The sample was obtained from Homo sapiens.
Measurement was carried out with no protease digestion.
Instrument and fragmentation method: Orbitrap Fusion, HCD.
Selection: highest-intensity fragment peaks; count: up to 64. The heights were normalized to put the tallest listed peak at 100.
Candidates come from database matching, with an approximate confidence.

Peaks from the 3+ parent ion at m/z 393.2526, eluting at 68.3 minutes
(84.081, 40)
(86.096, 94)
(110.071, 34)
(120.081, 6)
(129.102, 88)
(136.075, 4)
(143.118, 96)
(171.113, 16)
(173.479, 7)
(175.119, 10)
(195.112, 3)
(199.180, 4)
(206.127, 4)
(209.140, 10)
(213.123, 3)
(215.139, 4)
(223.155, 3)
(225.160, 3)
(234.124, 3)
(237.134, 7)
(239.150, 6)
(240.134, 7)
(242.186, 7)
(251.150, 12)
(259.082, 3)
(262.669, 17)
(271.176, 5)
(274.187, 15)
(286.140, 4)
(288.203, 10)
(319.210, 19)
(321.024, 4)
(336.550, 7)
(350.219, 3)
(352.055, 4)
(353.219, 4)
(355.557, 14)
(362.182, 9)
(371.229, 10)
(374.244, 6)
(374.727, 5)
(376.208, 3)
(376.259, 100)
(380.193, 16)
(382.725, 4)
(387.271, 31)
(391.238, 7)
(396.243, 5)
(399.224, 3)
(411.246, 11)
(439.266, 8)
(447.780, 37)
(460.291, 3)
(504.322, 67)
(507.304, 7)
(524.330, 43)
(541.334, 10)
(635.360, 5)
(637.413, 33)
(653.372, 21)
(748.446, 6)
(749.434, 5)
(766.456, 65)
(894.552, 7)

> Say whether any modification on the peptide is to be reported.
Negative.

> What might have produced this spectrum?
GLLKELHVRL
Probability: 99%

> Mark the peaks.
a(2) 143.118, imm L/I 86.096, y(8)^2 504.322, y(6) 766.456, y(4) 524.330, imm K-NH3 84.081, y(7)^2 447.780, imm H 110.071, y(5) 637.413, y(3) 387.271, y(5)^2 319.210, y(4)^2 262.669, b(2) 171.113, internal ELH 380.193, internal LH 251.150, y(2) 288.203, internal HV-CO 209.140, b(5) 541.334, internal LKE 371.229, internal ELH-H2O 362.182, y(7)-NH3^2 439.266, y(4)-NH3 507.304, internal HV 237.134, y(7) 894.552, internal LK 242.186, y(8)^3 336.550, y(9)^3 374.244, y(6)-H2O 748.446, y(2)-NH3 271.176, y(6)-H2O^2 374.727, b(7)^2 396.243, y(6)-NH3 749.434, internal LKE-H2O 353.219, internal LHV 350.219, internal LH-CO 223.155